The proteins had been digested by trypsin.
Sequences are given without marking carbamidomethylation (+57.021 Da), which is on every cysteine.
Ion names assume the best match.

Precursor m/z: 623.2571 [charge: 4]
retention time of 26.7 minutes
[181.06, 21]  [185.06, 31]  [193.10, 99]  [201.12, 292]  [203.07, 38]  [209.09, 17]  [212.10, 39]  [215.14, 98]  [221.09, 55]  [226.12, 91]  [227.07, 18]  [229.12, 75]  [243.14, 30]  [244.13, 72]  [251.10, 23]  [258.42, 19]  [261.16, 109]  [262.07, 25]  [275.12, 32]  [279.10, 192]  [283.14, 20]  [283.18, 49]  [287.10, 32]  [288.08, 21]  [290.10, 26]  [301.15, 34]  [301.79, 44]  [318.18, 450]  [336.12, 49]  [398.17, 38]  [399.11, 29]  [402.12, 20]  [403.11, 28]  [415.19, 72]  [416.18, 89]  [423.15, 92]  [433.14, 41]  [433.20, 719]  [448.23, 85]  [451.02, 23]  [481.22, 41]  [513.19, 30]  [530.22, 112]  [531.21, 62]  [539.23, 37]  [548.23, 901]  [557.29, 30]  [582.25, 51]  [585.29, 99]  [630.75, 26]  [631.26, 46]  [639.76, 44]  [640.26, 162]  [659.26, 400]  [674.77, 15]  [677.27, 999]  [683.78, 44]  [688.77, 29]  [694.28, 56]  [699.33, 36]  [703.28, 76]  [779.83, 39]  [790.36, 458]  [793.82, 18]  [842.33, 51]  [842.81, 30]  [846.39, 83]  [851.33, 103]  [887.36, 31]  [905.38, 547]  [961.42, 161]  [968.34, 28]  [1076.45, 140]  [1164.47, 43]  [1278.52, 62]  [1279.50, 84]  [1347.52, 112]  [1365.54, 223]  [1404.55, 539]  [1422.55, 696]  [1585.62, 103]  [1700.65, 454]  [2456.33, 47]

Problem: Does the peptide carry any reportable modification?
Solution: Yes. On the peptide: deamidation on N20.

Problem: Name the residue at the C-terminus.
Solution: Residue: lysine (K).

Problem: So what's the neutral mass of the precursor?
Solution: M = (m/z − 1.00728) × 4 = 2488.999 Da.

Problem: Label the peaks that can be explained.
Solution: internal-DS-H2O (185.06), internal-GY-CO (193.10), internal-DL-CO (201.12), internal-DS (203.07), b3 (212.10), internal-LE-CO (215.14), internal-GY (221.09), internal-DL (229.12), internal-LE (243.14), y2-NH3 (244.13), internal-YD-CO (251.10), y2 (261.16), internal-HH (275.12), internal-YD (279.10), internal-N(+0.98)GN (287.10), internal-DN(+0.98)G (288.08), internal-SDS (290.10), y3-NH3 (301.15), y3 (318.18), internal-GYD (336.12), internal-DN(+0.98)GN (402.12), b8-NH3^2 (415.19), y4-NH3 (416.18), internal-DSGY (423.15), y4 (433.20), b5 (448.23), b9^2 (481.22), y5-H2O (530.22), y5-NH3 (531.21), y5 (548.23), b11^2 (582.25), b6 (585.29), b12-H2O^2 (630.75), b12-NH3^2 (631.26), b12^2 (639.76), y6-H2O (659.26), b13-NH3^2 (674.77), y6 (677.27), b7 (699.33), b14-NH3^2 (703.28), y7 (790.36), b16-NH3^2 (842.33), b8 (846.39), y8-H2O (887.36), y8 (905.38), b9 (961.42), b10 (1076.45), b12 (1278.52), b13-H2O (1347.52), b13 (1365.54), b14-H2O (1404.55), b14 (1422.55), b15 (1585.62), b16 (1700.65)

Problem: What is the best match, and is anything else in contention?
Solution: GPGVHHNFDDSDSGYDLEDN(+0.98)GNK
Conf.: secure

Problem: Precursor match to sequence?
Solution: A theoretical m/z of 623.2574 puts the error at -0.4 ppm.

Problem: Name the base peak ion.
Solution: For m/z 677.27, the assignment is y6: the last 6 residues (EDNGNK), charge 1+.

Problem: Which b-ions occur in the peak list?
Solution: b3, b5, b6, b7, b8, b9, b10, b11, b12, b13, b14, b15 and b16.

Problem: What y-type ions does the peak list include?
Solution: y2, y3, y4, y5, y6, y7 and y8.